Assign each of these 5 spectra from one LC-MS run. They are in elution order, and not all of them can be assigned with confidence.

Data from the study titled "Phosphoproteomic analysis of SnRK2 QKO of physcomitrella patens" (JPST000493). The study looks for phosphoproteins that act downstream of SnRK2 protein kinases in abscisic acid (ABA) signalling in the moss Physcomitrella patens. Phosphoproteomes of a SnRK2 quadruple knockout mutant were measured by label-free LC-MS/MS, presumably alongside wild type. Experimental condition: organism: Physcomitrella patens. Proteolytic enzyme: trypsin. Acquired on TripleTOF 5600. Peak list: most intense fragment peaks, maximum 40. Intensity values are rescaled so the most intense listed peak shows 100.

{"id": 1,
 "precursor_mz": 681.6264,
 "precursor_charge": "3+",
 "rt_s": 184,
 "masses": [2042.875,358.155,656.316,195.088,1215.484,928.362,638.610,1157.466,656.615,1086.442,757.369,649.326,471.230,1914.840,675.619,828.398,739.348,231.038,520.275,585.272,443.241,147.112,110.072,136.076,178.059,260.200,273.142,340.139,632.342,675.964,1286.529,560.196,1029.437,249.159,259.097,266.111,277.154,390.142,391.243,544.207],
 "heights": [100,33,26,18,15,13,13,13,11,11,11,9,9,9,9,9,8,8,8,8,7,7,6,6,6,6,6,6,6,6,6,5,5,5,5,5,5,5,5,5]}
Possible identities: {"GHYLNATAGTC(gsh)EEMIK": 0.45, "GHYLNATAGTC(gsh)EEMLK": 0.45}
The sequence fits with Ile and with Leu.
Matched peaks (first sequence):
  147.112 y1
  260.200 y2
  391.243 y3
  520.275 y4
  649.326 y5
  1215.484 y8
  1286.529 y9
  195.088 b2
  358.155 b3
  471.230 b4
  585.272 b5
  656.316 b6
  757.369 b7
  828.398 b8
  340.139 b3-H2O
  739.348 b7-H2O
  443.241 a4
  675.619 parent-H2O 3+
  2042.875 parent
  249.159 internal YL-CO
  277.154 internal YL
  110.072 imm. H
  136.076 imm. Y

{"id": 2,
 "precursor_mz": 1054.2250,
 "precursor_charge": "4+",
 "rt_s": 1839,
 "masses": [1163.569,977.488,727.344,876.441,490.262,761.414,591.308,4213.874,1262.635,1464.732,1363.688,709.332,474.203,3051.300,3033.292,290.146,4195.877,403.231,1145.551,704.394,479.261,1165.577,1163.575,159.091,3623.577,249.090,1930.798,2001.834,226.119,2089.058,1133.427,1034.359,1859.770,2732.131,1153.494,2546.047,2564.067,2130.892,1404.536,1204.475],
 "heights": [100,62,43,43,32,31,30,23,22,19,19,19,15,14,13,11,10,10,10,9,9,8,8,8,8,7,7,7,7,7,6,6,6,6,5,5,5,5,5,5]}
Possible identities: {"M(ox)TPQPGVPAEEC(gsh)GAAVAAESSTGTWTTVWTDGLTSLDR": 0.75, "other": 0.25}
Matched peaks:
  290.146 y2
  403.231 y3
  490.262 y4
  591.308 y5
  704.394 y6
  761.414 y7
  876.441 y8
  977.488 y9
  1163.569 y10
  1262.635 y11
  1363.688 y12
  1464.732 y13
  249.090 b2
  474.203 b4
  727.344 b7
  1859.770 b16
  1930.798 b17
  2001.834 b18
  2130.892 b19
  2564.067 b24
  3051.300 b28
  3623.577 b33
  1145.551 y10-H2O
  709.332 b7-H2O
  2546.047 b24-H2O
  2732.131 b25-H2O
  3033.292 b28-H2O
  4213.874 parent
  226.119 internal PQ
  479.261 internal PQPGV
  159.091 imm. W

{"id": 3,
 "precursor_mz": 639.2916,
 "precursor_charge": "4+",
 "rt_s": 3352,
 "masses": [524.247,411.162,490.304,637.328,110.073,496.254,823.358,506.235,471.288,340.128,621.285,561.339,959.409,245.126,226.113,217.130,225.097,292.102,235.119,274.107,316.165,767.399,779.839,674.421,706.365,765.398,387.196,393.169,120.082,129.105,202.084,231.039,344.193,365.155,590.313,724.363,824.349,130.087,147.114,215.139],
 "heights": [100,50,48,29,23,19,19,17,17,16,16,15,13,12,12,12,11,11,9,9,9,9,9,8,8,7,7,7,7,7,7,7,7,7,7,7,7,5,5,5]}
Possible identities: {"HSDAIISNASC(cam)TTNC(gsh)LAPFVK": 0.85, "other": 0.15}
Intensity explained: 70%
Matched peaks:
  147.114 y1
  490.304 y4
  561.339 y5
  674.421 y6
  779.839 y11 2+
  823.358 y12 2+
  959.409 y15 2+
  225.097 b2
  340.128 b3
  411.162 b4
  524.247 b5
  637.328 b6
  724.363 b7
  130.087 y1-NH3
  506.235 b5-H2O
  496.254 a5
  202.084 internal SN
  316.165 internal APF
  110.073 imm. H
  120.082 imm. F

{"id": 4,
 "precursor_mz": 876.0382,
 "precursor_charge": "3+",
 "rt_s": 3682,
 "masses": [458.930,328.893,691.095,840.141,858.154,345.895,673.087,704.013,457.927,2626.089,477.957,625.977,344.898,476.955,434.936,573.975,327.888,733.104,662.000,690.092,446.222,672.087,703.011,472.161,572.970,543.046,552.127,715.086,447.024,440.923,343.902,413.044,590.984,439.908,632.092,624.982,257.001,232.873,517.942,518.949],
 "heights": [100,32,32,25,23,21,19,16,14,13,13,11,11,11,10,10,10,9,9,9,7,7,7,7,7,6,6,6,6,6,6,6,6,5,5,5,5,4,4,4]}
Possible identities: {"LC(cam)DQVSDAVLDAC(gsh)LEQDPDSK": 0.40, "other": 0.60}
Matched peaks:
  446.222 y4
  2626.089 parent

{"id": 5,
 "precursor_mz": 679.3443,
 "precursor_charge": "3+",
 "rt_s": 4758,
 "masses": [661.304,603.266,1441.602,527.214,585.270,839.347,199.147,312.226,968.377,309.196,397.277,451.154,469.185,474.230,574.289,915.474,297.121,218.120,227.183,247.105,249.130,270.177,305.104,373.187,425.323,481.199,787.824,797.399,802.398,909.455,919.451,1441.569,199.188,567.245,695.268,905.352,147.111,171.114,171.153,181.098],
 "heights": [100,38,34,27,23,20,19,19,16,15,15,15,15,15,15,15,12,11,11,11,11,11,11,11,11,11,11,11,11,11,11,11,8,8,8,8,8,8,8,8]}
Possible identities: {"VVLIAVPGAFTPTC(gsh)SQK": 0.20, "VVLLAVPGAFTPTC(gsh)SQK": 0.20, "other": 0.60}
The sequence fits with Ile and with Leu.
Matched peaks (first sequence):
  147.111 y1
  968.377 y6
  1441.602 y11
  919.451 y15 2+
  199.147 b2
  312.226 b3